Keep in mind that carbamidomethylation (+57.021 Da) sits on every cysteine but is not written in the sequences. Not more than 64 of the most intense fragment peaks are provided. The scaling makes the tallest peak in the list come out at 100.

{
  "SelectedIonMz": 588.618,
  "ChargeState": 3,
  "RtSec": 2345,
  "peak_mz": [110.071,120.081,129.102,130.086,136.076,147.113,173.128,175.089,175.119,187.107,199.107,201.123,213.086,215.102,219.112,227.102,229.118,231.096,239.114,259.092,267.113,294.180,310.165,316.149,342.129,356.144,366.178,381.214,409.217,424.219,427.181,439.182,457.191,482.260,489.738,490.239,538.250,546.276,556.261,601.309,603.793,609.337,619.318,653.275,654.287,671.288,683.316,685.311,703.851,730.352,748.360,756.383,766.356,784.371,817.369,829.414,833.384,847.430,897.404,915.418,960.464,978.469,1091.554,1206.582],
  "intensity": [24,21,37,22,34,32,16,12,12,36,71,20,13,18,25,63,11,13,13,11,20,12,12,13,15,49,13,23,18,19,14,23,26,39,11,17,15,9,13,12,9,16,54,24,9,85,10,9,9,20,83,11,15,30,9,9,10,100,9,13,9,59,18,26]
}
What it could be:
* PEETVDFVVQ(+0.98)HTSFK - secure, 99%
Modifications: deamidation on Q10; Matched intensity: 71%; Bonds covered: 12 of 14; Neutral mass: 1762.832 Da; Residues whose order the peaks leave open: P1-E2, F7-V8
Matched peaks: Imm-H at 110.071, Imm-F at 120.081, y1-H2O at 129.102, y1-NH3 at 130.086, y1 at 147.113, internal-TV-CO at 173.128, internal-VD-CO at 187.107, a2 at 199.107, internal-TV at 201.123, internal-ET-H2O at 213.086, internal-VD at 215.102, b2 at 227.102, internal-VQ(+0.98) at 229.118, internal-ET at 231.096, internal-HT at 239.114, internal-EE at 259.092, y2 at 294.180, y5 2+ at 310.165, internal-TVD at 316.149, b3 at 356.144, internal-VQ(+0.98)H at 366.178, y3 at 381.214, y7 2+ at 424.219, b4-H2O at 439.182, b4 at 457.191, y4 at 482.260, b5-H2O at 538.250, b5 at 556.261, y5-H2O at 601.309, y5 at 619.318, b6-H2O at 653.275, b6 at 671.288, b12-H2O 2+ at 683.316, y6-H2O at 730.352, y6 at 748.360, y7-H2O at 829.414, y7 at 847.430

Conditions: This one is from Homo sapiens. Frag. method: HCD.